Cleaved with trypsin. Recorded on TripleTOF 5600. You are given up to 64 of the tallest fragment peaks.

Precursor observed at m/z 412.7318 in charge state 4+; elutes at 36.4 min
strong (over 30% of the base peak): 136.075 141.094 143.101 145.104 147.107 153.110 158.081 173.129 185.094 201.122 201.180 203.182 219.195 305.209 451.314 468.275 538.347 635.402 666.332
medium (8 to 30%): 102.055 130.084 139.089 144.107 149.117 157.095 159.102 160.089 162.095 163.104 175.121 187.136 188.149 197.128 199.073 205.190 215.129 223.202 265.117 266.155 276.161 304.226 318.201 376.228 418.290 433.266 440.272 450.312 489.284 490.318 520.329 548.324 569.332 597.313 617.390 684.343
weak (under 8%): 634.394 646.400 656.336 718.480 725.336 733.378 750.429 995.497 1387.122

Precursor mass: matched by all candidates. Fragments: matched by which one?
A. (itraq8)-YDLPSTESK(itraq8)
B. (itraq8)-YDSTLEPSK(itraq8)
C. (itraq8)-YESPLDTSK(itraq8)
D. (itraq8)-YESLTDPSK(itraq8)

Option D. Matches among the b and y ions: 3 for A, 5 for B, 5 for C and 8 for D.

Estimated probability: 99%
Peaks accounted for:
102.06,Imm-E
136.08,Imm-Y
305.21,cleaved tag
318.20,y3^2
440.27,a1
451.31,y1
468.28,b1
520.33,y2-H2O
538.35,y2
569.33,a2
597.31,b2
617.39,y3-H2O
635.40,y3
666.33,b3-H2O
684.34,b3
750.43,y4
995.50,b6-H2O